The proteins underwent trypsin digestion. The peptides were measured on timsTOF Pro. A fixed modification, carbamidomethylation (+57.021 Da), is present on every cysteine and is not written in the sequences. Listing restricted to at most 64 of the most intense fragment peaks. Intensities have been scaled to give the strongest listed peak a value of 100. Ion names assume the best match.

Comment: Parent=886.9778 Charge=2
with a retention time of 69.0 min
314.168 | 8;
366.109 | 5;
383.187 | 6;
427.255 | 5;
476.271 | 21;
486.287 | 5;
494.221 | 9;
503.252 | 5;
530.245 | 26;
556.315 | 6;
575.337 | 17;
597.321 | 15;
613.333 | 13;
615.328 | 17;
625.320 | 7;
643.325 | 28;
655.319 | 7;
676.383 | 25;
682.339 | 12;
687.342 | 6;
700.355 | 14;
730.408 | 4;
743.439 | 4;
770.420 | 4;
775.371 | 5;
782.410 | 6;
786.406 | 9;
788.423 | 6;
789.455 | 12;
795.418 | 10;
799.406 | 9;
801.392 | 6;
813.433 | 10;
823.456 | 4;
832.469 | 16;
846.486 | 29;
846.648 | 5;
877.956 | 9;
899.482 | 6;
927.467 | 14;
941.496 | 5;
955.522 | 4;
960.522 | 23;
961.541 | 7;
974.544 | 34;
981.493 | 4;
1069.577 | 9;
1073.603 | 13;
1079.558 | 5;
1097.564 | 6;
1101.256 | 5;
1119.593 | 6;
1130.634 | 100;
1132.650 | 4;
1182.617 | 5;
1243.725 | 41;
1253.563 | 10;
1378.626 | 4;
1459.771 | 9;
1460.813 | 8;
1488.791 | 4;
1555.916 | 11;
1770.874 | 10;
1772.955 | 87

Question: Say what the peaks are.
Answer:
y4 476.271
y5 +V 575.337
y6 +T 676.383
y8 +GV 832.469
y9 +Q 960.522
y10 +I 1073.603
y11 +G 1130.634
y12 +I 1243.725
y14 +SE 1459.771
y14++ 730.408
b3 +EAL 314.168
b5 +SE 530.245
b6 +I 643.325
b7 +G 700.355
b8 +I 813.433
b9 +Q 941.496
b11 +GV 1097.564
b4-H2O 383.187
b6-H2O 625.320
b7-H2O 682.339
b8-H2O 795.418
b10-NH3 981.493
b11-H2O 1079.558
a6 615.328
a11 1069.577
p 1772.955

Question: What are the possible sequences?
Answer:
* EALSEIGIQGVTVTEVK (85%)
* EALSEIGVQGITVTEVK (15%)
More than one sequence is compatible with the scan.